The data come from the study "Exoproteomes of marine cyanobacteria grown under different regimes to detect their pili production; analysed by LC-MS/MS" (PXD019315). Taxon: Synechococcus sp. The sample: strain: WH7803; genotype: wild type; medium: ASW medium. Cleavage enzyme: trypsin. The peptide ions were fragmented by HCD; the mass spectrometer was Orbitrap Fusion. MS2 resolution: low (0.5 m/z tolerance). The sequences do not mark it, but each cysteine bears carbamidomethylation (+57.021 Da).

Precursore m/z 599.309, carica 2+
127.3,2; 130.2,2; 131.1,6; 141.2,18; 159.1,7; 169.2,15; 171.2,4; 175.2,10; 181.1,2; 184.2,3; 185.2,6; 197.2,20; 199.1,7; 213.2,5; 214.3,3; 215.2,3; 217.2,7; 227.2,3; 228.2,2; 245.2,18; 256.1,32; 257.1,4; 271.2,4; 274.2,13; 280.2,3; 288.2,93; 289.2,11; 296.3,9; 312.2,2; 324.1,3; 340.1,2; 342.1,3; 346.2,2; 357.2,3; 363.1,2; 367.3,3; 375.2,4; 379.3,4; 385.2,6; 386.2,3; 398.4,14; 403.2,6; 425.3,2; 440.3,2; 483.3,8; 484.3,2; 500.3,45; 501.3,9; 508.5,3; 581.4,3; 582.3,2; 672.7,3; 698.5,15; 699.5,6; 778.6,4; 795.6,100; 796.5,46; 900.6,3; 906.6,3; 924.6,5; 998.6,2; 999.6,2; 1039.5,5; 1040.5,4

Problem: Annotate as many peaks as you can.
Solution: [(175.2, "y1 +R"), (288.2, "y2 +I"), (698.5, "y6"), (795.6, "y7 +P"), (398.4, "y7++"), (924.6, "y8 +E"), (1039.5, "y9 +D"), (159.1, "b2 +GT"), (274.2, "b3 +D"), (403.2, "b4 +E"), (271.2, "y2-NH3"), (483.3, "y4-NH3"), (778.6, "y7-NH3"), (906.6, "y8-H2O"), (141.2, "b2-H2O"), (256.1, "b3-H2O"), (385.2, "b4-H2O"), (131.1, "a2"), (375.2, "a4"), (500.3, "y4 or b5"), (484.3, "y4-NH3 iso1"), (699.5, "y6 iso1"), (796.5, "y7 iso1"), (1040.5, "y9 iso1")]

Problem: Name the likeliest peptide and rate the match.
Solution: GTDEPVVPDIR, probability 99%